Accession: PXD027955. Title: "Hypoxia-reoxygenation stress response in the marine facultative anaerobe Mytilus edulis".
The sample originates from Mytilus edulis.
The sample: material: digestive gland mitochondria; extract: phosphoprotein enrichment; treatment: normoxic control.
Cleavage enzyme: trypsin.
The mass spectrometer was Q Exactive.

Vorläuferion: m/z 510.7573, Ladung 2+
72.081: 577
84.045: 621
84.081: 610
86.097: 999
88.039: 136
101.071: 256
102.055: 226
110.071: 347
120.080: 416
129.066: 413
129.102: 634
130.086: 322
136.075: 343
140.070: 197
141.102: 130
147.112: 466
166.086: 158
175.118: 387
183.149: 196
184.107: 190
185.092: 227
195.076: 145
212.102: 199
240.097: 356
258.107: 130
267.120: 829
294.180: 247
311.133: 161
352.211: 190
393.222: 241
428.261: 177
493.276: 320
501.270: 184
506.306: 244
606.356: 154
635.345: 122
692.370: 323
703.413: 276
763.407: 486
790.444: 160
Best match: EQAGEIAFR, confident, 99%
Formula: C44H69N13O15 | Theoretical neutral mass: 1019.5036 Da | Mass error: -3.5 ppm | Cleavages seen: 6 of 8 | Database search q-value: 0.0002 | Protein match: Uncharacterized protein (MEDL_4383, A0A8S3PY65) | Residues: 80-88 | Taxon: Mytilus edulis | Observed mass: 1019.500 Da
Assignments: 84.045 imm E-H2O, 86.097 imm L/I, 101.071 imm Q, 102.055 a1, 120.080 imm F, 175.118 y1, 240.097 b2-H2O, 258.107 b2, 311.133 b3-H2O, 393.222 y3, 506.306 y4, 635.345 y5, 692.370 y6, 763.407 y7